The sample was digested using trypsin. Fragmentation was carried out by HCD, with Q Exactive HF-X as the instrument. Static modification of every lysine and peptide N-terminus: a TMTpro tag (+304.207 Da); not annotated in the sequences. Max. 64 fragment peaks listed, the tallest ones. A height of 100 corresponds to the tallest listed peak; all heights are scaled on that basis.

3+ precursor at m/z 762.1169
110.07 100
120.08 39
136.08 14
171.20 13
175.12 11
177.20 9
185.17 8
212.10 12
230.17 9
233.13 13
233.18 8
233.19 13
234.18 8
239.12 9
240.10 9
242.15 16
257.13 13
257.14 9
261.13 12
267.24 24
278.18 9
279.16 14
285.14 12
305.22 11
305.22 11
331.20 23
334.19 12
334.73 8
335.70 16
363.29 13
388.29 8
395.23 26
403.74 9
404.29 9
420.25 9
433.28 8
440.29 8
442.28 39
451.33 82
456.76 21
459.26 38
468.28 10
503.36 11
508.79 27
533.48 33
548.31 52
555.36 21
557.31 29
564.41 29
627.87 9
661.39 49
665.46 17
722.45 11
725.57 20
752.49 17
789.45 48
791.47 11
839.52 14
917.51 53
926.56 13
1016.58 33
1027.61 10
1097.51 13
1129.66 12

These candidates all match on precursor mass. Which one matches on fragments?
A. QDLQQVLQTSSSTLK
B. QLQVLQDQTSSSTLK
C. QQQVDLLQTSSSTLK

A: QDLQQVLQTSSSTLK. b and y ions matched to peaks: 14 for A, 9 for B and 10 for C.

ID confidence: confident
Annotated peaks:
451.33,y1+
917.51,b5+
548.31,b2+
661.39,b3+
789.45,b4+
1016.58,b6+
564.41,y2+
665.46,y3+
752.49,y4+
839.52,y5+
926.56,y6+
1129.66,b7+
305.22,cleaved tag
1027.61,y7+
433.28,b1+